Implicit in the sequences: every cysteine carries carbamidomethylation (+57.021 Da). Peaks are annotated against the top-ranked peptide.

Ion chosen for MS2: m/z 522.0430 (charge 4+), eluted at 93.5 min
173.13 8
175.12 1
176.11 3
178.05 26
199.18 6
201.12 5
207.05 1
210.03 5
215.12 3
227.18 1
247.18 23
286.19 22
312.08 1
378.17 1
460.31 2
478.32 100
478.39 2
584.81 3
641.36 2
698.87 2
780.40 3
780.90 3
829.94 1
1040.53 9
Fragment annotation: y1 +R at 175.12; y8 at 1040.53; y9++ +K at 584.81; y10++ +I at 641.36; y11++ +D at 698.87; y12++ +Y at 780.40; y13++ +V at 829.94; b2 +LL at 227.18; a2 at 199.18; y12++ isotope at 780.90
Possible sequences: {"LLSLVYDIKPELHQNFR": 0.90}
Chemical formula: C97H153N25O26 | Theoretical neutral mass: 2084.1419 Da | Precursor mass error: +0.5 ppm | Matched intensity: 13% | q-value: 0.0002 | Source protein: V-type proton ATPase subunit G (NEMVEDRAFT_v1g191954, A7SP62) | Residues: 99-115 | Organism: Nematostella vectensis | Precursor neutral mass: 2084.143 Da

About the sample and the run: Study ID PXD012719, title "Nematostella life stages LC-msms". Sample source (organism): Nematostella vectensis. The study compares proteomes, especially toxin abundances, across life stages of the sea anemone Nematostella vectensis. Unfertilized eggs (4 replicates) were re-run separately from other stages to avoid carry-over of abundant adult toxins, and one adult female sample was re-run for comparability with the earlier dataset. Cleavage enzyme: trypsin. Instrument: Q Exactive (fragmentation by HCD).